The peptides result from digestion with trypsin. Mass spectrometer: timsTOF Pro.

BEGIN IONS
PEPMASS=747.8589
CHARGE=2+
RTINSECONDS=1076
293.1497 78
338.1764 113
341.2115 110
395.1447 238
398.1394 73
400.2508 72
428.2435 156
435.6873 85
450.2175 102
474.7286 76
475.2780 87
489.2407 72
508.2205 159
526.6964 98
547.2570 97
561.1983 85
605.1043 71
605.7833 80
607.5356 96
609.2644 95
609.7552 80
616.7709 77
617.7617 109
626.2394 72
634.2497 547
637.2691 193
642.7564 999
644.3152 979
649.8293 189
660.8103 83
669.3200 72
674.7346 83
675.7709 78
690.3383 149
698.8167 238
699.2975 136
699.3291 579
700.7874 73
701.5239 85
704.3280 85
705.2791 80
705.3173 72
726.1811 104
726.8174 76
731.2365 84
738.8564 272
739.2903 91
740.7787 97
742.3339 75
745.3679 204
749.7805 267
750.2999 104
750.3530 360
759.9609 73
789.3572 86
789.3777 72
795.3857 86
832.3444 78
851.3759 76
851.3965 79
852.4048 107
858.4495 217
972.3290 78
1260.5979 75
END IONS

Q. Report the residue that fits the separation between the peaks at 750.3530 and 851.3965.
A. The gap amounts to 101.0435; the matching residue is threonine (T) at residue mass 101.0477.

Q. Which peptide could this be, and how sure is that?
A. PHC(+57.02)LEITPPSSEK
Reliability: 99%
Close rivals: -

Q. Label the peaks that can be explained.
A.
b3 395.1447
y4 450.2175
b8(2+) 474.7286
b4 508.2205
b5 637.2691
y6 644.3152
y12(2+) 699.3291
parent-H2O(2+) 738.8564
y7 745.3679
b6 750.3530
b7 851.3965
y8 858.4495
y11 1260.5979

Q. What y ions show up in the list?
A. y4, y6, y7, y8, y11 and y12.

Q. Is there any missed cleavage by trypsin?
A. The peptide contains none.

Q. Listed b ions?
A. b3, b4, b5, b6, b7 and b8.